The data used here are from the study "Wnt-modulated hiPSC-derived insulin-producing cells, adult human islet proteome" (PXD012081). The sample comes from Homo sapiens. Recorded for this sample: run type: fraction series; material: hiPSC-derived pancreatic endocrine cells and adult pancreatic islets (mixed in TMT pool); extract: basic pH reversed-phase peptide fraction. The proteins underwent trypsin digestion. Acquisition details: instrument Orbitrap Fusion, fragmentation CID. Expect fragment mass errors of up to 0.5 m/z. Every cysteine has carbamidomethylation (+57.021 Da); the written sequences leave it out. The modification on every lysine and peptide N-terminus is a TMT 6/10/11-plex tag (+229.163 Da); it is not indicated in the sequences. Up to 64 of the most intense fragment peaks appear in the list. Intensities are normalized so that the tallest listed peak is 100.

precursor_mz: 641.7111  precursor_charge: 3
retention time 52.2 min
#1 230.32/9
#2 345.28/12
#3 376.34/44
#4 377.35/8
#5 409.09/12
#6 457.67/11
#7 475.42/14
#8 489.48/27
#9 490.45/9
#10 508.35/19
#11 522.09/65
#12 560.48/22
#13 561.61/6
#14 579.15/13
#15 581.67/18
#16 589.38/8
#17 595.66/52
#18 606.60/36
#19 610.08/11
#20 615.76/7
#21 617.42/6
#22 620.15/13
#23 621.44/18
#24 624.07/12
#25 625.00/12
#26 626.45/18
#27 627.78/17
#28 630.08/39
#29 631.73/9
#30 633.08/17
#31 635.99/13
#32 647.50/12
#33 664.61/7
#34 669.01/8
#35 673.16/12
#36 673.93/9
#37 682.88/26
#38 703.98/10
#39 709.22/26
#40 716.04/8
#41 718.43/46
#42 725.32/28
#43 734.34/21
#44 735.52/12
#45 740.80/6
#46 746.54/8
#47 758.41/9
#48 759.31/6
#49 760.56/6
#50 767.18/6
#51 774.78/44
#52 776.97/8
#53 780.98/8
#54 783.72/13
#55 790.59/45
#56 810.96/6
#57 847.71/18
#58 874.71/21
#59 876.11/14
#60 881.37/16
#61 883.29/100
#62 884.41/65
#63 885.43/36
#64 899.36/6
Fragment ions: y1 +K at 376.34, y2 +L at 489.48, y3 +A at 560.48, y4 +S at 647.50, y5 +S at 734.34, b1 +D at 345.28, b4(2+) +KGG at 409.09, b6(2+) +PE at 522.09, b7(2+) +F at 595.66, b11(2+) at 774.78, b8-H2O(2+) at 630.08, p-H2O(3+) at 635.99, y1 13C at 377.35, y2 13C at 490.45, y3 13C at 561.61, y5 13C at 735.52
Rank 1: DKGGPEFSSALK
Est. probability: 0.99
Modified residues: only the fixed ones | Chemical formula: C78[13C]12H146N17[15N]3O25 | Mass error: +1.7 ppm | Matched intensity: 32% | Bonds covered: 8 of 11 | Protein: Protein AATF (AATF, Q9NY61) | Neutral mass: 1922.111 Da | Order not fixed by the main ion series: K2-G4, P5-E6